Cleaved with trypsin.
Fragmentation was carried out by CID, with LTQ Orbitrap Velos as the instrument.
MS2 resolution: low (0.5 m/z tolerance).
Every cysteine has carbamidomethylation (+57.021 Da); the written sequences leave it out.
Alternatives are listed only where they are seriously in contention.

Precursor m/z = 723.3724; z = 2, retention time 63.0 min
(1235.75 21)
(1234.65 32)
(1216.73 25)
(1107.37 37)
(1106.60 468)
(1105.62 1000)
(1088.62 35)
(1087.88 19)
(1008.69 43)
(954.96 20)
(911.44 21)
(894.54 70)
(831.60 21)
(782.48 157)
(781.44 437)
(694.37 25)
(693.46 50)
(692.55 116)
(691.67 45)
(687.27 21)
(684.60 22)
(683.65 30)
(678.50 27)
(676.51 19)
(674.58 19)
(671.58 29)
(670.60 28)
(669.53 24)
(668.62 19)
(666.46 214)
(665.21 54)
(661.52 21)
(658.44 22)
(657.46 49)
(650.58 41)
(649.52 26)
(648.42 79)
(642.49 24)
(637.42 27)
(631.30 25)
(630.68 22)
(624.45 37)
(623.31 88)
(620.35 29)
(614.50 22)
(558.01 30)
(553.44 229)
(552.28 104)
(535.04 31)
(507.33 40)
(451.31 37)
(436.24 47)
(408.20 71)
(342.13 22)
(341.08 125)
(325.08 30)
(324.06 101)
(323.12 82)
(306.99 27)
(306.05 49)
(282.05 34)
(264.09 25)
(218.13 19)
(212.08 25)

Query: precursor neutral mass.
A neutral mass of 1444.730 Da follows from (m/z − 1.00728) × 2.

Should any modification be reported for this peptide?
Nope.

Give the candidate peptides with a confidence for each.
NPEPNIASATYLR
Certainty: 99%
Runners-up: n/a

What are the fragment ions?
{"451.31": "y3+", "623.31": "y5+", "781.44": "y7+", "1008.69": "y9+", "1105.62": "y10+", "553.44": "y10++", "1234.65": "y11+", "666.46": "y12++", "212.08": "b2+", "341.08": "b3+", "665.21": "b6+", "692.55": "y6-H2O+", "1088.62": "y10-NH3+", "1216.73": "y11-H2O+", "323.12": "b3-H2O+", "324.06": "b3-NH3+", "648.42": "b6-NH3+", "552.28": "b5+ or y4+", "624.45": "y5+ isotope", "649.52": "b6-NH3+ isotope", "782.48": "y7+ isotope", "1106.60": "y10+ isotope", "1235.75": "y11+ isotope"}

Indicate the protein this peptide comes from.
tRNA(Met) cytidine acetate ligase (tmcAL, Q601T9, Mesomycoplasma hyopneumoniae), residues 190 to 202.

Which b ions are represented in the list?
b2, b3 and b6.

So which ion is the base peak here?
At m/z 1105.62 the ion is y10+, which denotes the last 10 residues (PNIASATYLR), charge 1+.